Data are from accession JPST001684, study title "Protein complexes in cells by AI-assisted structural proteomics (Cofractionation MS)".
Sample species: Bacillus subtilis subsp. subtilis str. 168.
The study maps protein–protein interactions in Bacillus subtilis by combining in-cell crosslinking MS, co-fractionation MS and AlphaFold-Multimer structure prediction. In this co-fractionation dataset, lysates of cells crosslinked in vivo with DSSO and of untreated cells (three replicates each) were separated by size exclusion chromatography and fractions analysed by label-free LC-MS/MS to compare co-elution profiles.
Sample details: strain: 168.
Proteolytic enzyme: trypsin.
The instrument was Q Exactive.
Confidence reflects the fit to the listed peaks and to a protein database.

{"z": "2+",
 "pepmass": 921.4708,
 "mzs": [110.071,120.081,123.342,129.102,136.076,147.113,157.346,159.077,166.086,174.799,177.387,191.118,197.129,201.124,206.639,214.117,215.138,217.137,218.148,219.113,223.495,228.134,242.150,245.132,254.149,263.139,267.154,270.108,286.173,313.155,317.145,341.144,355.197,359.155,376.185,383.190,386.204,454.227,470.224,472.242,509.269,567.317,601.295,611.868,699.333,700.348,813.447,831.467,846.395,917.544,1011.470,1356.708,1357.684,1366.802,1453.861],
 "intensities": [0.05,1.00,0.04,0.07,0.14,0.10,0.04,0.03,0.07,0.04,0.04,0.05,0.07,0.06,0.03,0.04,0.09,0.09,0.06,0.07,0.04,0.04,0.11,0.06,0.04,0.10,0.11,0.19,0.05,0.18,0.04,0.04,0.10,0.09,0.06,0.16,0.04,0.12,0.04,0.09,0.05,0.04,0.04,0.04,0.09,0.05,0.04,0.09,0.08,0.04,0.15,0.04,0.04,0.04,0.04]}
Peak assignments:
ion	m/z
imm(F)	120.081
internal PGD	270.108
y2	313.155
internal PGDI	383.190
y10	1011.470
b5-H2O	454.227
b2	215.138
b8	831.467
b5	472.242
internal TAAD	359.155
internal AF	219.113
b2-H2O	197.129
y1	166.086
internal IS	201.124
internal DIF	376.185
internal AF-CO	191.118
b3	286.173
internal VPG	254.149
b6-H2O	567.317
internal SSAA	317.145
b8-H2O	813.447
internal PGDIS	470.224
internal SA	159.077
Candidate peptides:
1. LTAADIFVPGDISSAAFF [0.85]
PTMs: none
Elemental formula: C87H128N18O26
Monoisotopic mass: 1840.9247 Da
Error: +1.3 ppm
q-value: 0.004
Taxon: Bacillus subtilis
Neutral mass: 1840.927 Da
Peptide ends: one end was not made by the enzyme
Residues the ladder does not order: L1-T2, A4-D5, I6-V8, P9-A16